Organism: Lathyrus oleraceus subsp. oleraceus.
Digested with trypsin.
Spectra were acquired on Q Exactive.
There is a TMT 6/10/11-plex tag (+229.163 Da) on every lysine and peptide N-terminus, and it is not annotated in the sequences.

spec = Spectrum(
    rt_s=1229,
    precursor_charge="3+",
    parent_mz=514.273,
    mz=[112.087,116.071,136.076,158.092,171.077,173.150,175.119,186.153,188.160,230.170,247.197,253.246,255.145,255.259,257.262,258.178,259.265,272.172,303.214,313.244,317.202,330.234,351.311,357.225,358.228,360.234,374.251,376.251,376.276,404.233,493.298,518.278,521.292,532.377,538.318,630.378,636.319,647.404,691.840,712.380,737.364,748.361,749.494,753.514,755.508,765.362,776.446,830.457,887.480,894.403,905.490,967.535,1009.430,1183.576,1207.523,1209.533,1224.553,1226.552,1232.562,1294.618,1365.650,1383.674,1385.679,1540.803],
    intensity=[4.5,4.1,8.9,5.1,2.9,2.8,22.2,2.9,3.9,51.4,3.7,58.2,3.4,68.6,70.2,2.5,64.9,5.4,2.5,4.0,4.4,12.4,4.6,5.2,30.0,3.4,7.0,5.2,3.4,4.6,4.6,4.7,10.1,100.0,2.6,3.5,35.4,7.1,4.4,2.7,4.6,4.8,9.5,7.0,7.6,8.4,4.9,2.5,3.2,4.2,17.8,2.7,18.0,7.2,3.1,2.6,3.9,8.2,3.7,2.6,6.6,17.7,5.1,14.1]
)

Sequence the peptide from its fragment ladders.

The precursor, m/z 514.273 with charge state 3+, has neutral mass 1539.797 Da.

The y ladder begins at 19.018 (water plus a proton) and is read from the C-terminus:
y1 175.119: +156.101 = R
y2 532.377: +357.258 = K(+229.16)
y3 647.404: +115.027 = D
y4 776.446: +129.042 = E
y5 905.490: +129.044 = E
y7 1183.576: +278.086 = perhaps D + Y, or M + M(+15.99) (order unknown)
The whole peptide (MH+) lies 357.23 above the last y ion, matching Q with the terminal +229.16

Take a proton (1.007) as the start and read the b series from the N-terminus:
b1 358.228: +357.221 = Q with the terminal +229.16
b2 521.292: +163.064 = Y
b3 636.319: +115.027 = D
b4 765.362: +129.043 = E
b5 894.403: +129.041 = E
b6 1009.430: +115.027 = D
Beyond the last b ion, up to the whole peptide (MH+, less water): 513.36 = perhaps K(+229.16) + R (order unknown)

The peptide matched here is QYDEEDKR; its mass is calculated as 1539.793 Da.

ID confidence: 0.99
Assigned peaks: 112.09 (immonium R-NH3), 136.08 (immonium Y), 158.09 (y1-NH3), 175.12 (y1), 230.17 (cleaved tag), 258.18 (y2-NH3++), 330.23 (a1), 358.23 (b1), 493.30 (a2), 521.29 (b2), 532.38 (y2), 630.38 (y3-NH3), 636.32 (b3), 647.40 (y3), 737.36 (a4), 765.36 (b4), 776.45 (y4), 887.48 (y5-H2O), 894.40 (b5), 905.49 (y5), 1009.43 (b6), 1183.58 (y7), 1540.80 (precursor)